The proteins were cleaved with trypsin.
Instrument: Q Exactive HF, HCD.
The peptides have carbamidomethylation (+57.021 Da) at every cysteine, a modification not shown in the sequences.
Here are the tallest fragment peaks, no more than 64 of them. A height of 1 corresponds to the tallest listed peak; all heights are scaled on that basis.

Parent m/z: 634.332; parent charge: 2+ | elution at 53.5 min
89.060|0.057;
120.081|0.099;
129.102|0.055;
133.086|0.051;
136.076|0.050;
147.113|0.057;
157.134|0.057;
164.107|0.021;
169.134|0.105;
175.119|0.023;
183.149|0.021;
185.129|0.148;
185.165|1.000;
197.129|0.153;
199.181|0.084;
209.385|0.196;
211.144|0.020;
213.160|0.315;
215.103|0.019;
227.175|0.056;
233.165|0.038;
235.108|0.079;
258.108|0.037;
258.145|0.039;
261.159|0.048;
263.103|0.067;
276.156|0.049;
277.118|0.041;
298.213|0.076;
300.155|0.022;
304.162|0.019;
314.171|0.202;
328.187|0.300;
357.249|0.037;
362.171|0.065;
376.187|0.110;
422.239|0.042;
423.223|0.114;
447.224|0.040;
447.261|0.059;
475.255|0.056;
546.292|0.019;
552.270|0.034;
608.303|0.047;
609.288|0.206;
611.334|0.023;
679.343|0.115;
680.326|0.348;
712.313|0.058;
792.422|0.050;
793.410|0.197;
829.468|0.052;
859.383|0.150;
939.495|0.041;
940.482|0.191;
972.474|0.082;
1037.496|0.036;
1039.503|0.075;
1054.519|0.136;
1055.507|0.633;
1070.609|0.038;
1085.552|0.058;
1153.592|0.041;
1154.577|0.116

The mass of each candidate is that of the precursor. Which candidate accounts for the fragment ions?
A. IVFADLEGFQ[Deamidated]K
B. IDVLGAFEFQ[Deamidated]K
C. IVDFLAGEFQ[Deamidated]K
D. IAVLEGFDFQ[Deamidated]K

IVDFLAGEFQ[Deamidated]K, choice C. Totals of matched b and y ions: 8 for A, 7 for B, 13 for C and 5 for D.

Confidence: high, 99%
Matched peaks:
120.08  F immonium
129.10  y1-H2O
147.11  y1
157.13  internal LA-CO
185.13  internal LA
185.17  a2
213.16  b2
215.10  internal VD
233.17  internal FL-CO
235.11  internal DF-CO
258.11  internal AGE
258.15  y2-H2O
261.16  internal FL
263.10  internal DF
276.16  y2
277.12  internal EF
328.19  b3
362.17  internal VDF
376.19  internal DFL
423.22  y3
447.22  internal DFLA
447.26  a4
475.26  b4
552.27  y4
609.29  y5
680.33  y6
793.41  y7
940.48  y8
1037.50  y9-H2O
1055.51  y9
1154.58  y10